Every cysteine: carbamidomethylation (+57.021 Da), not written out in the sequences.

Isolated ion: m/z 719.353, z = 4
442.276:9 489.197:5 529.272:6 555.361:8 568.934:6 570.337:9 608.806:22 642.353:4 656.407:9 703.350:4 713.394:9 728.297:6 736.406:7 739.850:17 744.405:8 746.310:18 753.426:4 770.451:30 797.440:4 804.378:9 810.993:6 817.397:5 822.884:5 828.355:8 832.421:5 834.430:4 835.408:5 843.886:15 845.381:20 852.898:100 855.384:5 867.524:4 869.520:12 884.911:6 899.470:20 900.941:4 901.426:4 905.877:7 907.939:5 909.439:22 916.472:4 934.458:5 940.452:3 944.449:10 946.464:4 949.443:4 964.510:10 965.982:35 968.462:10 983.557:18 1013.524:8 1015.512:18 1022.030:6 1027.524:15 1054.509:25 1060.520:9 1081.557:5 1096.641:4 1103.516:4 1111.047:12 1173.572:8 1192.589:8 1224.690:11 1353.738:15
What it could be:
1. ATAGDTHLGGEDFDNRLVAHFVQEFK	60%
Precursor neutral mass: 2873.383 Da
Fragment matches: 744.405 -> y12++; 901.426 -> y24+++; 1054.509 -> y18++; 1111.047 -> y19++

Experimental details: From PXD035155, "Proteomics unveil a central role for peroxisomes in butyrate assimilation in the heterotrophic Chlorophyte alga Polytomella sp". Derived from Polytomella sp. SAG 198.80. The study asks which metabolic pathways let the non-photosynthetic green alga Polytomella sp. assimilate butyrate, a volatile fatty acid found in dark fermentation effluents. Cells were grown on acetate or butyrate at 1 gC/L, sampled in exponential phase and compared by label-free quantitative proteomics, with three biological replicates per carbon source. Sample details: strain: SAG 198.80; material: cells; medium: HBP medium with butyrate (1 gC/L); time: exponential growth phase. Protease for the digest: trypsin. MS used: Q Exactive HF.